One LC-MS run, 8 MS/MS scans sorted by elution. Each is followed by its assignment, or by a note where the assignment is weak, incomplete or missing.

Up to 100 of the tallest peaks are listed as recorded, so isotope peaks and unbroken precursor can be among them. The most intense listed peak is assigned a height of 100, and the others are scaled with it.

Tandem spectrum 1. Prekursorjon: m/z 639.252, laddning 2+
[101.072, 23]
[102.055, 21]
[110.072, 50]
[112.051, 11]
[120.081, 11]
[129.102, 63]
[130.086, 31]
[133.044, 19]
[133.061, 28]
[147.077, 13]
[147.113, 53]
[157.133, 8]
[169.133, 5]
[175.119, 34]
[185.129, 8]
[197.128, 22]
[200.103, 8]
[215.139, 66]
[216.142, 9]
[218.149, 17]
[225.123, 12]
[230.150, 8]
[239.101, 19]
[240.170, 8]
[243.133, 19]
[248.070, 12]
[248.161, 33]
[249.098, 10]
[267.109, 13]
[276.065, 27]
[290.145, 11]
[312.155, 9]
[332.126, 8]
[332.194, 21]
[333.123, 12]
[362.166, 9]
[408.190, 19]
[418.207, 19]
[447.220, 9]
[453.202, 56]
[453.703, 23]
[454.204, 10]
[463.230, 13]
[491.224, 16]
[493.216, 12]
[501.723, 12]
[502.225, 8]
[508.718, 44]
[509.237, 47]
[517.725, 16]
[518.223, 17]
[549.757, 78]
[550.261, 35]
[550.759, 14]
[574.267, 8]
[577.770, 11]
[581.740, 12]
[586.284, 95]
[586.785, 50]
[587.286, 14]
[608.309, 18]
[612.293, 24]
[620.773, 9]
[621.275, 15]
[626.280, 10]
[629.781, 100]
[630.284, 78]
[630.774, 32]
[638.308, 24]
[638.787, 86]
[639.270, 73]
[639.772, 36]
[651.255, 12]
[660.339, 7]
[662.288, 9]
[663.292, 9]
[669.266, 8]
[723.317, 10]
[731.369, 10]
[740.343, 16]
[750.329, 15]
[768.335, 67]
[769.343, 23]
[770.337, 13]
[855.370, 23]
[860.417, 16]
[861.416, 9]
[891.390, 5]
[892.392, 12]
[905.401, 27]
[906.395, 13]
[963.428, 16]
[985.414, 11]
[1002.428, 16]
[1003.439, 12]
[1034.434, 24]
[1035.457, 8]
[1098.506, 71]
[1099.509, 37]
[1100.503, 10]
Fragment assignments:
175.12  y1 +R
290.15  y2 +D
418.21  y3 +Q
740.34  y5 +QH(cam)
855.37  y6 +D
1002.43  y7 +F
501.72  y7^2
581.74  y8^2 +C(cam)
276.07  b2 +DC(cam)
723.32  y5-NH3
362.17  y5-NH3^2
985.41  y7-NH3
493.22  y7-NH3^2
248.07  a2
101.07  imm(Q)
110.07  imm(H)
120.08  imm(F)
133.04  imm(C(cam))
502.23  y7^2 iso1
1003.44  y7 iso1
Candidates, best first:
  DC(cam)FDQH(cam)QDR: moderate

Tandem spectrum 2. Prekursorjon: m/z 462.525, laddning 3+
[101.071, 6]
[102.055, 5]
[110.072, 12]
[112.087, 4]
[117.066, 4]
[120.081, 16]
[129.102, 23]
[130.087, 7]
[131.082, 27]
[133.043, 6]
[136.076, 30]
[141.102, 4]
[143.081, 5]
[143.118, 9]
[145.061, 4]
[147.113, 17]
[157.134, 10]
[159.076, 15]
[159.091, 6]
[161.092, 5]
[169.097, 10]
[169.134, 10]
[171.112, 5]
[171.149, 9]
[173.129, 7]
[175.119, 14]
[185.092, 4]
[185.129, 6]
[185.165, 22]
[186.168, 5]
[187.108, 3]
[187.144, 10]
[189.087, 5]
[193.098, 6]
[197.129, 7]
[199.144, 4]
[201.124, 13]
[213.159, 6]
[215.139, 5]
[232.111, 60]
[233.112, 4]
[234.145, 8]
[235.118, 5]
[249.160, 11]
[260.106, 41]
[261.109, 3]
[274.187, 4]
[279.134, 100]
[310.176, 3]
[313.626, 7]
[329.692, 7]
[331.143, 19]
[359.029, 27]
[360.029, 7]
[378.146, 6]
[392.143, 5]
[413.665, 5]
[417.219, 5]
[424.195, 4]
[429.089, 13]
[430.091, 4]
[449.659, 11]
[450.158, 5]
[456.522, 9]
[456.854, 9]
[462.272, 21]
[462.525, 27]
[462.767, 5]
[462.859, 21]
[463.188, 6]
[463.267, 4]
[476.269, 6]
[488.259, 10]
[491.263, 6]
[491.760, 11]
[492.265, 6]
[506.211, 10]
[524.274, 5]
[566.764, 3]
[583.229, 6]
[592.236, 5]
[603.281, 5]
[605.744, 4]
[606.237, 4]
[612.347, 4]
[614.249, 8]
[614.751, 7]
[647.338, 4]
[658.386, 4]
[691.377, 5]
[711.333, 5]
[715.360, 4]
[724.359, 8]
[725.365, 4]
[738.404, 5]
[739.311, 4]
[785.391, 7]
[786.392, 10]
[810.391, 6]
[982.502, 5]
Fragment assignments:
175.12  y1 +R
417.22  y3 +QN
488.26  y4 +A
603.28  y5 +D
506.21  y9^2
614.25  y11^2 +TD
159.08  b2 +SA
605.74  y11-NH3^2
131.08  a2
456.52  parent-H2O^3
456.85  parent-NH3^3
462.53  parent^3
101.07  imm(Q)
112.09  imm(R-NH3)
462.86  parent^3 iso1
614.75  y11^2 iso1
Candidates, best first:
  SATDGALEDAQNR with a calcium ion in place of two protons (+37.947 Da); the site is not settled: weak

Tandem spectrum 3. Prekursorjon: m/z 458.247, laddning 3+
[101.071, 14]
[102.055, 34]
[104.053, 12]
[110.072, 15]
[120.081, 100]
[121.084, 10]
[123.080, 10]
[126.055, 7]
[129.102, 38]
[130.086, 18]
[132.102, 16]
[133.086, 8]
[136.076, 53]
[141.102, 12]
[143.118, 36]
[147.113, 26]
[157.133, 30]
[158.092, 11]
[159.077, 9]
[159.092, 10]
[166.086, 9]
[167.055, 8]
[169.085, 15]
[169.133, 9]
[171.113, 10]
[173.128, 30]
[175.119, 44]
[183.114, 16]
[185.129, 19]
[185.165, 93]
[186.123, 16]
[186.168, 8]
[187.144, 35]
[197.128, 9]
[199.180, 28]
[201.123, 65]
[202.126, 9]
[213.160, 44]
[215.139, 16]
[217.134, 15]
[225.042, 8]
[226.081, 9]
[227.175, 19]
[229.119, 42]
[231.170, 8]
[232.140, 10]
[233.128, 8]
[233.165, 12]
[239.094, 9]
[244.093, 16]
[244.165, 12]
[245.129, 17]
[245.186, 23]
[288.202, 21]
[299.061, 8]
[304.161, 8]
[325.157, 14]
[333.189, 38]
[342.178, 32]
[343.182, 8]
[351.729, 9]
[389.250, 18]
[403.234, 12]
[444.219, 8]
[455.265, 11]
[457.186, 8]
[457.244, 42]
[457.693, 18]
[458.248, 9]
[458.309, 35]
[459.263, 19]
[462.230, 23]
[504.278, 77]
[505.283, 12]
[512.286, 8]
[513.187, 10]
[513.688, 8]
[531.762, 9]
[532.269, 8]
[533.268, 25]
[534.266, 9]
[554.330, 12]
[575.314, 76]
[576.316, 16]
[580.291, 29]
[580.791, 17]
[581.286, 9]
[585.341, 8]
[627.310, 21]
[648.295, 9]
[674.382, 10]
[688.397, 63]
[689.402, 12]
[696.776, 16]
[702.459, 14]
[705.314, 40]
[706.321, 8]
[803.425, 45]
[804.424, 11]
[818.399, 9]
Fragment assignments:
175.12  y1 +R
232.14  y2 +G
333.19  y3 +T
462.23  y4 +E
533.27  y5 +A
648.30  y6 +D
705.31  y7 +G
818.40  y8 +I
531.76  y10^2 +PF
580.29  y11^2 +P
213.16  b2 +VI
554.33  b5 +PPF
158.09  y1-NH3
444.22  y4-H2O
389.25  b4-H2O
185.17  a2
244.09  int(GDA)
455.27  int(IPPF)
512.29  int(PPFIG)
627.31  int(PPFIGD)
102.06  imm(E)
120.08  imm(F)
121.08  imm(F) iso1
186.17  a2 iso1
580.79  y11^2 iso1
706.32  y7 iso1
Candidates, best first:
  VIPPFIGDAETGR picked at isotope +1: very strong

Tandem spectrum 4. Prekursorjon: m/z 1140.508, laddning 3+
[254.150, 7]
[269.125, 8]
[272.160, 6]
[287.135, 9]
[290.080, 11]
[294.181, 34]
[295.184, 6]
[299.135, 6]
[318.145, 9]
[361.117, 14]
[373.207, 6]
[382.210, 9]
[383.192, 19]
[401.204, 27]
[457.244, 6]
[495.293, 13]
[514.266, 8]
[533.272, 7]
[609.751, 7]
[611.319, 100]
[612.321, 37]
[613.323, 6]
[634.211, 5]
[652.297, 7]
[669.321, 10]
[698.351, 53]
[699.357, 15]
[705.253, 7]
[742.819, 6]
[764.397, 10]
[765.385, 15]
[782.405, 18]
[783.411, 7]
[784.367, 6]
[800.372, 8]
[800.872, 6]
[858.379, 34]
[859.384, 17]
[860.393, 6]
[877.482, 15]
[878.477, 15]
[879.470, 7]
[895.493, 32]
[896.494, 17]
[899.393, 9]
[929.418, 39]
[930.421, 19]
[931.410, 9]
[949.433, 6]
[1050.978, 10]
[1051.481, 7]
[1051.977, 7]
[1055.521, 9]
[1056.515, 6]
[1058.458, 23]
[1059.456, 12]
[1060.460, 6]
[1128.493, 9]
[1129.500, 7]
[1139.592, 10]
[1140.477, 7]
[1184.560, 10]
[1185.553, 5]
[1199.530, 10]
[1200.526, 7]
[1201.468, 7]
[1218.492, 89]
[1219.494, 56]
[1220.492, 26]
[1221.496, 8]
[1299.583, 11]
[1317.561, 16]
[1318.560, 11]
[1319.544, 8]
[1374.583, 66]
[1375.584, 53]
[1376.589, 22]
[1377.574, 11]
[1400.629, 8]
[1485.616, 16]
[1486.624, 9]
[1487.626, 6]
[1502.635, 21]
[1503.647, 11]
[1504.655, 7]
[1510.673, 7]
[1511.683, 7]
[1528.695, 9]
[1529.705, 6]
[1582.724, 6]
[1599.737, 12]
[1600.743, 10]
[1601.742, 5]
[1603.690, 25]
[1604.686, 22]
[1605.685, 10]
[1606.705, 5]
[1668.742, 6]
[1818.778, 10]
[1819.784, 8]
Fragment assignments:
294.18  y2 +FK
457.24  y3 +Y
514.27  y4 +G
611.32  y5 +P
698.35  y6 +S
858.38  y7 +C(cam)
929.42  y8 +A
1058.46  y9 +E
1218.49  y10 +C(cam)
609.75  y10^2
1317.56  y11 +V
1374.58  y12 +G
1502.64  y13 +Q
1603.69  y14 +T
1818.78  y16 +SQ
272.16  b3 +IGT
401.20  b4 +E
669.32  b7 +PGN
782.41  b8 +L
895.49  b9 +I
1055.52  b10 +C(cam)
1184.56  b11 +E
1299.58  b12 +D
1400.63  b13 +T
1528.70  b14 +Q
1599.74  b15 +A
1201.47  y10-NH3
1485.62  y13-NH3
742.82  y13-H2O^2
254.15  b3-H2O
383.19  b4-H2O
652.30  b7-NH3
764.40  b8-H2O
765.39  b8-NH3
877.48  b9-H2O
1510.67  b14-H2O
1668.74  b16-H2O
373.21  a4
269.13  int(PGN)
287.14  int(QAS)
290.08  int(C(cam)E)
318.15  int(PGY)
361.12  int(C(cam)EA)
382.21  int(PGNL)
495.29  int(PGNLI)
295.18  y2 iso1
612.32  y5 iso1
613.32  y5 iso2
699.36  y6 iso1
783.41  b8 iso1
859.38  y7 iso1
860.39  y7 iso2
878.48  b9-H2O iso1
896.49  b9 iso1
930.42  y8 iso1
1059.46  y9 iso1
1060.46  y9 iso2
1185.55  b11 iso1
1219.49  y10 iso1
1220.49  y10 iso2
1221.50  y10 iso3
1318.56  y11 iso1
1375.58  y12 iso1
1376.59  y12 iso2
1486.62  y13-NH3 iso1
1487.63  y13-NH3 iso2
1503.65  y13 iso1
1504.66  y13 iso2
1511.68  b14-H2O iso1
1529.71  b14 iso1
1600.74  b15 iso1
1601.74  b15 iso2
1604.69  y14 iso1
1605.69  y14 iso2
1819.78  y16 iso1
Candidates, best first:
  IGTEPGNLIC(cam)EDTQASQTQGVC(cam)EAC(cam)SPGYFK picked at isotope +2: very strong

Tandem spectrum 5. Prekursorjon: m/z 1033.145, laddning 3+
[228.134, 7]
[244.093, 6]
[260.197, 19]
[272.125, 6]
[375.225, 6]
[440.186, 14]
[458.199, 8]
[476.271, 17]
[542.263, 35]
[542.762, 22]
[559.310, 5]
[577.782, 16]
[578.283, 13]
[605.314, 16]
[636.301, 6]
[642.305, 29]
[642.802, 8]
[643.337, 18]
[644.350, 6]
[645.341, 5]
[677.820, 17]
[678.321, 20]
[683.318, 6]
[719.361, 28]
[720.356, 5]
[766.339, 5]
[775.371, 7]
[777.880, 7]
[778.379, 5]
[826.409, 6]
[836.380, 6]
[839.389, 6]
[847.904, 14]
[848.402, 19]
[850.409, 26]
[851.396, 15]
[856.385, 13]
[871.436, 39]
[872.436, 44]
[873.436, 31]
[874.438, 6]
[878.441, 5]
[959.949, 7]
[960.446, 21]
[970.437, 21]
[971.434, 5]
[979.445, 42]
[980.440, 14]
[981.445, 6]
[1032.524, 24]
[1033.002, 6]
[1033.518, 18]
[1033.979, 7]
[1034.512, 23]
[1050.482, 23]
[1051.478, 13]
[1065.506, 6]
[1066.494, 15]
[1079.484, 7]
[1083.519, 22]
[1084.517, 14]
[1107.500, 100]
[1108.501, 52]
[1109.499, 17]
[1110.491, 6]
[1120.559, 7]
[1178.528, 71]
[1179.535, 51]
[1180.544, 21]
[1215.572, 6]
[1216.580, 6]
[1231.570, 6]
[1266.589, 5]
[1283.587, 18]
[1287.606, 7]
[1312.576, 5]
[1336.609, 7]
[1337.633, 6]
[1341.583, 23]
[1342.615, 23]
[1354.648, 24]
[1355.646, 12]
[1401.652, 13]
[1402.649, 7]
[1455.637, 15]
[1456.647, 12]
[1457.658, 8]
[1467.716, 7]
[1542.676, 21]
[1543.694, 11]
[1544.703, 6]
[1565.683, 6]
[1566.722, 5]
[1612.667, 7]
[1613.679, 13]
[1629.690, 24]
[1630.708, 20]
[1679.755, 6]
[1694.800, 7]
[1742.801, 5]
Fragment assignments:
260.20  y2 +LK
375.23  y3 +D
476.27  y4 +T
605.31  y5 +E
719.36  y6 +N
850.41  y7 +M
979.45  y8 +E
1050.48  y9 +A
1107.50  y10 +G
1178.53  y11 +A
1341.58  y12 +Y
1455.64  y13 +N
1542.68  y14 +S
1629.69  y15 +S
1742.80  y16 +L
458.20  b6
856.39  b11
970.44  b12 +N
1083.52  b13 +I
1283.59  b15 +AE
1354.65  b16 +A
1467.72  b17 +L
1612.67  y15-NH3
440.19  b6-H2O
1065.51  b13-H2O
1066.49  b13-NH3
1266.59  b15-NH3
1336.61  b16-H2O
1337.63  b16-NH3
228.13  int(NI)
244.09  int(NE)
272.13  int(AEA)
971.43  b12 iso1
980.44  y8 iso1
981.45  y8 iso2
1051.48  y9 iso1
1084.52  b13 iso1
1108.50  y10 iso1
1109.50  y10 iso2
1179.54  y11 iso1
1180.54  y11 iso2
1355.65  b16 iso1
1456.65  y13 iso1
1457.66  y13 iso2
1613.68  y15-NH3 iso1
Candidates, best first:
  GGAGSQGQGGVNIAEALSSNYAGAEMNETDLK picked at isotope +1: very strong

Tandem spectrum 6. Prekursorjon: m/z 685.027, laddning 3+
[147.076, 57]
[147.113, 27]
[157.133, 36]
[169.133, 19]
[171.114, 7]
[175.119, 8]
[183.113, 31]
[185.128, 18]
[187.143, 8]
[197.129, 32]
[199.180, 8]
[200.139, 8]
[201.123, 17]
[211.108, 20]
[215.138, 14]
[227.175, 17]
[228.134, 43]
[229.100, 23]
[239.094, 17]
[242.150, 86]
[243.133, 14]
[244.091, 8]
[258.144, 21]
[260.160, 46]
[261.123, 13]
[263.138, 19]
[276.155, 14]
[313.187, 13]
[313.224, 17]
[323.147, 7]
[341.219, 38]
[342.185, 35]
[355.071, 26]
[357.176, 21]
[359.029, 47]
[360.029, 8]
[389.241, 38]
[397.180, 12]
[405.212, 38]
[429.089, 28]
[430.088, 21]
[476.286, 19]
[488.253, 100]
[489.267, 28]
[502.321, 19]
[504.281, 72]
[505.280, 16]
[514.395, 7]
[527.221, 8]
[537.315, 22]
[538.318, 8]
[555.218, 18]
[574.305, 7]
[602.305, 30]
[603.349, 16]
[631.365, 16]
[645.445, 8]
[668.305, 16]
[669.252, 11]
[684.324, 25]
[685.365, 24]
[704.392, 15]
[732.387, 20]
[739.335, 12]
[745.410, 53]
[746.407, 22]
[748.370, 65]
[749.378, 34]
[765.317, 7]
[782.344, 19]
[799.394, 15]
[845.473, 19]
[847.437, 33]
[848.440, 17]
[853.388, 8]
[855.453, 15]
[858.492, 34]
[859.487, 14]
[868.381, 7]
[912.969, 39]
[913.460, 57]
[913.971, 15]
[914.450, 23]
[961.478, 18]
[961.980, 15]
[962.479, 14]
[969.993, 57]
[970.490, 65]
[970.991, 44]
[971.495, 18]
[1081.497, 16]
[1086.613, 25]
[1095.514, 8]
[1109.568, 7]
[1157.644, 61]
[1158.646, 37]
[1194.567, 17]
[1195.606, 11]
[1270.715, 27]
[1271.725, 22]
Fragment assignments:
147.11  y1 +K
183.11  y3^2 +FA
799.39  y7
913.46  y8 +N
1109.57  y10 +PV
185.13  b2 +AI
242.15  b3 +G
313.19  b4 +A
200.14  y2-H2O
201.12  y2-NH3
157.13  a2
Candidates, best first:
  AIGAITSTIDPVNAESFFAK picked at isotope +1: very strong

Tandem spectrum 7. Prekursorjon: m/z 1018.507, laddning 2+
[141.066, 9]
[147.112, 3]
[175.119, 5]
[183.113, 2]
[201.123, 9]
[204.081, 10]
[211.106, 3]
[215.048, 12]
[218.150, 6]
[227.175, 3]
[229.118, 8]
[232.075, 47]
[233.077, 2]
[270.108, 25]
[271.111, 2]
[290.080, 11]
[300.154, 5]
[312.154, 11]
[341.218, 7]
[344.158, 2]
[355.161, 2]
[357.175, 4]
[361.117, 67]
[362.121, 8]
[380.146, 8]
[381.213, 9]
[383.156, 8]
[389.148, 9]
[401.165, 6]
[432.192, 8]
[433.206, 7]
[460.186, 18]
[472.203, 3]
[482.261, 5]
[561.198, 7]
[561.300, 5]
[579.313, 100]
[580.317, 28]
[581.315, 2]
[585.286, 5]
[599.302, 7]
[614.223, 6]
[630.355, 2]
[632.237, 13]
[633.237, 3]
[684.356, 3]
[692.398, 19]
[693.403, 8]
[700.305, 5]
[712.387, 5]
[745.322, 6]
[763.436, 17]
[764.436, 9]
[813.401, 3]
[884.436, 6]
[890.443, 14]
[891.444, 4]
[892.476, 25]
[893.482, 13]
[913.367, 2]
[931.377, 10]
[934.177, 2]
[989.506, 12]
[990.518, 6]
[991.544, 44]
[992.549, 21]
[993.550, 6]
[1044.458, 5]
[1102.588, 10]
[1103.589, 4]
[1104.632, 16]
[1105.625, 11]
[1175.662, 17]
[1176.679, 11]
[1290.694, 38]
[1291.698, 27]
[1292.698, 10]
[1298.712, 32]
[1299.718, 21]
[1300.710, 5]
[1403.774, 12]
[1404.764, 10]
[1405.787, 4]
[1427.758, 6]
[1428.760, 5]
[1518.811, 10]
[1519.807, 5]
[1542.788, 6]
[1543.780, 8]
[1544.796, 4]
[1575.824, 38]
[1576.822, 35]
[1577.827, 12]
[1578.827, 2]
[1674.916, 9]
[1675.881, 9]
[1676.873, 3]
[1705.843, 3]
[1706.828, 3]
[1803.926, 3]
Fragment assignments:
147.11  y1 +K
218.15  y2 +A
381.21  y3 +Y
482.26  y4 +T
579.31  y5 +P
692.40  y6 +L
763.44  y7 +A
892.48  y8 +E
991.54  y9 +V
1104.63  y10 +I
1175.66  y11 +A
1290.69  y12 +D
1403.77  y13 +I
1518.81  y14 +D
1575.82  y15 +G
1803.93  y17 +EV
232.08  b2 +AC(cam)
361.12  b3 +E
460.19  b4 +V
632.24  b6 +GD
745.32  b7 +I
931.38  b9 +DA
1044.46  b10 +I
201.12  y2-NH3
561.30  y5-H2O
614.22  b6-H2O
913.37  b9-H2O
204.08  a2
432.19  a4
211.11  int(EV-H2O)
229.12  int(EV)
290.08  int(C(cam)E)
300.15  int(IDA)
389.15  int(C(cam)EV)
401.17  int(EVGD)
433.21  int(PTYA)
233.08  b2 iso1
362.12  b3 iso1
580.32  y5 iso1
581.32  y5 iso2
633.24  b6 iso1
693.40  y6 iso1
764.44  y7 iso1
893.48  y8 iso1
992.55  y9 iso1
993.55  y9 iso2
1291.70  y12 iso1
1292.70  y12 iso2
1519.81  y14 iso1
1576.82  y15 iso1
1577.83  y15 iso2
1578.83  y15 iso3
Candidates, best first:
  AC(cam)EVGDIDAIVEALPTYAK picked at isotope +1: very strong

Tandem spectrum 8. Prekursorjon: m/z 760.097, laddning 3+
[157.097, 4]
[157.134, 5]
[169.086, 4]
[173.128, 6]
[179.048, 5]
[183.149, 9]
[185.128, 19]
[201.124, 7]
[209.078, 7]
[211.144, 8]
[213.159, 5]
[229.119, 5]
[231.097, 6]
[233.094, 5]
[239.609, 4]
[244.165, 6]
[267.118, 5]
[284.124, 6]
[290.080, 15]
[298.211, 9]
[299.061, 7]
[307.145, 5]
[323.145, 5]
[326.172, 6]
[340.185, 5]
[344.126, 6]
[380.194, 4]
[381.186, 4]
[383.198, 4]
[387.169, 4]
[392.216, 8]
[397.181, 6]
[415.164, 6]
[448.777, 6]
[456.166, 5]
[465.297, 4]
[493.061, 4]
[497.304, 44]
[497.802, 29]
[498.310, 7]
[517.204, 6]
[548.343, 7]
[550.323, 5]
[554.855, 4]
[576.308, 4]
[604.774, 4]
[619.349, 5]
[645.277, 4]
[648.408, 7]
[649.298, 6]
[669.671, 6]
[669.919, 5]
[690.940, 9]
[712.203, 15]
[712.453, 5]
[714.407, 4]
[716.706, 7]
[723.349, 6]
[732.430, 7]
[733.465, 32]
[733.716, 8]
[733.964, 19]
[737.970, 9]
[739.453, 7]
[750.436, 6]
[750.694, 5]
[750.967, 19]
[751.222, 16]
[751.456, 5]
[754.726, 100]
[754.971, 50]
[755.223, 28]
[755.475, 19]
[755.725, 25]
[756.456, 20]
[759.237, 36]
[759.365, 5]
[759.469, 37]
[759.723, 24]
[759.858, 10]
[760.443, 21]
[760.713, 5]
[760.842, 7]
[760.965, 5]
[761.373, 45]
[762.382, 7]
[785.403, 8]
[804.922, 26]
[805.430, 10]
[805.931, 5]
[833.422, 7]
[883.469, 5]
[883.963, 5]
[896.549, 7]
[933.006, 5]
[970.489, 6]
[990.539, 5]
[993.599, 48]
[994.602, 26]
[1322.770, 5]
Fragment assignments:
244.17  y2 +PK
896.55  y8
448.78  y8^2
993.60  y9 +P
497.30  y9^2
1322.77  y12 +TEV
185.13  b2 +AL
298.21  b3 +I
157.13  a2
497.80  y9^2 iso1
994.60  y9 iso1
Candidates, best first:
  ALILSDNNITEVPPLLESIPK picked at isotope +2: very weak

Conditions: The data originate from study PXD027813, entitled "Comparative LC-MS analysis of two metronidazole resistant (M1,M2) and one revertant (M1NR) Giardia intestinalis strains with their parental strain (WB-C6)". Sampled organism(s): Giardia lamblia ATCC 50803. Recorded for this sample: material: trophozoite cells; medium: TYI-S-33; strain: WB-C6; genotype: parental, metronidazole sensitive. Cleaved with trypsin. The instrument in this experiment was Q Exactive Plus; ions were fragmented by HCD.